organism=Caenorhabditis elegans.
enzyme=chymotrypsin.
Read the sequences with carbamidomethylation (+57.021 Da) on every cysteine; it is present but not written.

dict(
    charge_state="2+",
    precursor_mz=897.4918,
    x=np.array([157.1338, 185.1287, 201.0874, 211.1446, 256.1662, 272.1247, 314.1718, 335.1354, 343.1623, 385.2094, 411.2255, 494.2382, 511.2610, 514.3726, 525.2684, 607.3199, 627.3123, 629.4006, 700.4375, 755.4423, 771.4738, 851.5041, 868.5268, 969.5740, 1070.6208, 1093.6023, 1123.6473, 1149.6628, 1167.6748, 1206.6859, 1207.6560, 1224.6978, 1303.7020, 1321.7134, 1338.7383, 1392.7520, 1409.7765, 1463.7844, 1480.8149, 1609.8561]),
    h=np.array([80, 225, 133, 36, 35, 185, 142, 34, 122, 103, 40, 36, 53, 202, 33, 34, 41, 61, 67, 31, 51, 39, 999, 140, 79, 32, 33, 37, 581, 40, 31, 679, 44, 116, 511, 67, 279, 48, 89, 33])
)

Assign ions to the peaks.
[(157.13, "a2"), (185.13, "b2"), (201.09, "AE internal"), (272.12, "AEA internal"), (314.17, "b3"), (343.16, "AEAA internal"), (385.21, "b4"), (511.26, "PAADR internal"), (514.37, "y4"), (627.31, "b7"), (629.40, "y5"), (700.44, "y6"), (771.47, "y7"), (851.50, "y8-NH3"), (868.53, "y8"), (969.57, "y9"), (1070.62, "y10"), (1149.66, "y11-H2O"), (1167.67, "y11"), (1206.69, "y12-H2O"), (1224.70, "y12"), (1321.71, "y13-NH3"), (1338.74, "y13"), (1392.75, "y14-NH3"), (1409.78, "y14"), (1463.78, "y15-NH3"), (1480.81, "y15"), (1609.86, "y16")]

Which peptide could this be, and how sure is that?
  IAEAANGPTTPAADRILL 0.99

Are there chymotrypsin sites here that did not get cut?
1 missed: after L17.

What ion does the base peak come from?
The identity of the m/z 868.5268 peak is y8: the last 8 residues (PAADRILL), charge 1+.